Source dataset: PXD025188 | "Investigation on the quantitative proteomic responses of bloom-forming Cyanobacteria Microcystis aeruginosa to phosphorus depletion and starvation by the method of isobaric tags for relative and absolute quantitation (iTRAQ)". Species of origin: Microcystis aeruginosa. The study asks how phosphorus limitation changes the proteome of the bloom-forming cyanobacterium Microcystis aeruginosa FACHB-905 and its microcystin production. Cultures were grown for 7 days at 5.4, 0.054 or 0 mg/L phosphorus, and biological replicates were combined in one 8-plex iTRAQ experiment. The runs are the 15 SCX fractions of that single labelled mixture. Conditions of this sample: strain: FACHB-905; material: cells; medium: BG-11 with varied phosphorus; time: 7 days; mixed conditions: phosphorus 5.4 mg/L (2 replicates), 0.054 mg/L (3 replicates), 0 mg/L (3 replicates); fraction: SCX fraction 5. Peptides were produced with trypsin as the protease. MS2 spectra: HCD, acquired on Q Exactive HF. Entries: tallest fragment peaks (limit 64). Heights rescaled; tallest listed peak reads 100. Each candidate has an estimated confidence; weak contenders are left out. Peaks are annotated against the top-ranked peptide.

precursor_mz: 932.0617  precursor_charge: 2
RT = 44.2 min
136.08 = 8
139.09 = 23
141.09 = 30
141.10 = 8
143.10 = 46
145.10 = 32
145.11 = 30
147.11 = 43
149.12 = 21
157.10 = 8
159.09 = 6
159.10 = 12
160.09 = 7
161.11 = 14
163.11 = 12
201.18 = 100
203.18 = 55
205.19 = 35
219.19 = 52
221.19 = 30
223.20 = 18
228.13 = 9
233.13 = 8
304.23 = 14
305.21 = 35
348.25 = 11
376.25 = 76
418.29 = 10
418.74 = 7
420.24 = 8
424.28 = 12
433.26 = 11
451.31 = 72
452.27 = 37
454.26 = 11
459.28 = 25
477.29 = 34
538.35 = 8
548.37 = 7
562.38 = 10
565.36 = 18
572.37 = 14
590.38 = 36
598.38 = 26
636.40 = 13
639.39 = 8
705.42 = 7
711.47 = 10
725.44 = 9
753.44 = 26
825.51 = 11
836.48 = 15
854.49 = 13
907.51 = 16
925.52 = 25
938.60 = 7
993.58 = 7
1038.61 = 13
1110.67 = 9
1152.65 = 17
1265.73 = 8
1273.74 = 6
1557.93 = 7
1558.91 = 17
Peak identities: y1 +K[iTRAQ8plex] 451.31, y2 +F 598.38, y3 +L 711.47, y4 +N 825.51, y5 +L 938.60, y7 +TA 1110.67, y8 +Y 1273.74, b1 +[iTRAQ8plex]-A 376.25, b2 +T 477.29, b3 +L 590.38, b4 +Y 753.44, b5 +T 854.49, b6 +A 925.52, b7 +L 1038.61, b8 +N 1152.65, b9 +L 1265.73, b2-H2O 459.28, b3-H2O 572.37, b5-H2O 836.48, b6-H2O 907.51, a1 348.25, a3 562.38, a4 725.44, imm. Y 136.08, cleaved tag 305.21
Interpretation: [iTRAQ8plex]-ATLYTALNLFK[iTRAQ8plex], confident
Monoisotopic mass: 1862.1127 Da
Precursor mass error: -2.1 ppm
Intensity explained: 40%
Bond coverage: 10 of 10
From protein: Bidirectional hydrogenase hydrogenase subunit (hoxH, B0JU55)
Taxon: Microcystis aeruginosa
Order not shown by the fragments: none